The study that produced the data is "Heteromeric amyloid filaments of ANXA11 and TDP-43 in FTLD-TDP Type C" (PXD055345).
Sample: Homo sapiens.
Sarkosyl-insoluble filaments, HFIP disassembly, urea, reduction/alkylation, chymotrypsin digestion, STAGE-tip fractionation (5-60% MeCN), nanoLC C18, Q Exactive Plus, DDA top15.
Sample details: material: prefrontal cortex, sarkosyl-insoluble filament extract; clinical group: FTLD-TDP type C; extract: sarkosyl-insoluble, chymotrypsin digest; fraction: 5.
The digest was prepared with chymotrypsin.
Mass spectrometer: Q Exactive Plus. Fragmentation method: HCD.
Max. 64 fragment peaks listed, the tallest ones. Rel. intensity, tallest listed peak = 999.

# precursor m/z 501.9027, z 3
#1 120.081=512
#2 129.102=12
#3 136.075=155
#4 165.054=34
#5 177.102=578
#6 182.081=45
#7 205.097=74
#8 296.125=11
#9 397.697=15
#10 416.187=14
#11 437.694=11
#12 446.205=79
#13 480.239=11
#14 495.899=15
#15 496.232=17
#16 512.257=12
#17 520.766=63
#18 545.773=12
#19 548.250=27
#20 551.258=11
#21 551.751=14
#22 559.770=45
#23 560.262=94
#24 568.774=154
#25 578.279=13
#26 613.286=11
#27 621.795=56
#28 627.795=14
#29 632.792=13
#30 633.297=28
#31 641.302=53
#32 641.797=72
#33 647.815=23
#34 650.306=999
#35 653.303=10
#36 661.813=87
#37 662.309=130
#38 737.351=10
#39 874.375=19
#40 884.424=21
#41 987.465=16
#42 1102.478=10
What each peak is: 182.081 y1 +Y, 296.125 y2 +N, 737.351 y6, 884.424 y7 +F, 520.766 y8(2+) +R, 578.279 y9(2+) +D, 621.795 y10(2+) +S, 650.306 y11(2+) +G, 205.097 b2 +GF, 548.250 b10(2+), 661.813 b12(2+) +LN, 512.257 y8-NH3(2+), 613.286 y10-NH3(2+), 641.302 y11-H2O(2+), 641.797 y11-NH3(2+), 653.303 b12-NH3(2+), 177.102 a2, 495.899 prec-H2O(3+), 496.232 prec-NH3(3+), 416.187 int(GSDR), 120.081 imm F, 136.075 imm Y, 662.309 b12(2+) iso1
Best match: GFGSDRFGRDLNY
Estimated confidence: 99%
PTMs: none; Chemical formula: C66H94N20O21; Calculated monoisotopic mass: 1502.6902 Da; Backbone bonds with an ion: 9 of 12; Observed mass: 1502.686 Da